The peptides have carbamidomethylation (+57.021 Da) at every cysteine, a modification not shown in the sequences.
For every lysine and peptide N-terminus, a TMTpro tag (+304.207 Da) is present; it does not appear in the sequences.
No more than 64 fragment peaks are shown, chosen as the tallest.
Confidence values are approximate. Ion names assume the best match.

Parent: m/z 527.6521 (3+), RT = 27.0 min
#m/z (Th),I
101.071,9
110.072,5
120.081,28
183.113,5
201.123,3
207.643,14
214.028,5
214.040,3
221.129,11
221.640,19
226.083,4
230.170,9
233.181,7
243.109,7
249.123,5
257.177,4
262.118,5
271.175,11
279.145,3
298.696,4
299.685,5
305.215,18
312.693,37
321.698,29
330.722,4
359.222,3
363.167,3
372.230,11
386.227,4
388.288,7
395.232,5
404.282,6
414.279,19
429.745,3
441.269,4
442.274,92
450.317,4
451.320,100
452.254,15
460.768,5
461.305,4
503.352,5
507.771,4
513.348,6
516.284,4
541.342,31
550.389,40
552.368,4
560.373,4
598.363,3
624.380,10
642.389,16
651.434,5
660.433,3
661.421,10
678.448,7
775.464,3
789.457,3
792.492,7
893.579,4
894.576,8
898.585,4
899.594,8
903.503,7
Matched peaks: 451.320 (y(1) +K), 550.389 (y(2) +V), 678.448 (y(3) +Q), 792.492 (y(4) +N), 442.274 (b(1) +H), 221.640 (b(1) 2+), 541.342 (b(2) +V), 271.175 (b(2) 2+), 642.389 (b(3) +T), 321.698 (b(3) 2+), 789.457 (b(4) +F), 395.232 (b(4) 2+), 903.503 (b(5) +N), 452.254 (b(5) 2+), 516.284 (b(6) 2+ +Q), 660.433 (y(3)-H2O), 661.421 (y(3)-NH3), 775.464 (y(4)-NH3), 624.380 (b(3)-H2O), 312.693 (b(3)-H2O 2+), 386.227 (b(4)-H2O 2+), 507.771 (b(6)-NH3 2+), 414.279 (a(1)), 513.348 (a(2)), 183.113 (internal-VT-H2O), 201.123 (internal-VT), 221.129 (internal-TF-CO), 243.109 (internal-NQ), 249.123 (internal-TF), 262.118 (internal-FN), 363.167 (internal-TFN), 101.071 (imm. Q), 110.072 (imm. H), 120.081 (imm. F), 305.215 (tag ion)
Sequence: HVTFNQVK
Certainty: 99%
Other possibilities: none
Modified residues: only the fixed ones; Molecular formula: C60[13C]14H119N15[15N]4O18; Monoisotopic mass: 1579.9332 Da; Mass error: +0.8 ppm; Explained intensity: 79%; Bond coverage: 7 of 7; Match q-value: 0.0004; Source protein: Tryptophan--tRNA ligase, cytoplasmic (WARS1, P23381); Position in protein: 257-264; Precursor neutral mass: 1579.934 Da; Residues the ladder does not order: none

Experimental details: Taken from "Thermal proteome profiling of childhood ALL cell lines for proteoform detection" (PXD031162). Sample species: Homo sapiens. Conditions of this sample: material: cells; health: childhood B cell precursor acute lymphoblastic leukemia; extract: soluble protein after heat treatment; fraction: 56. Cleavage enzyme: trypsin. The mass spectrometer used was Q Exactive HF, with HCD as the fragmentation method.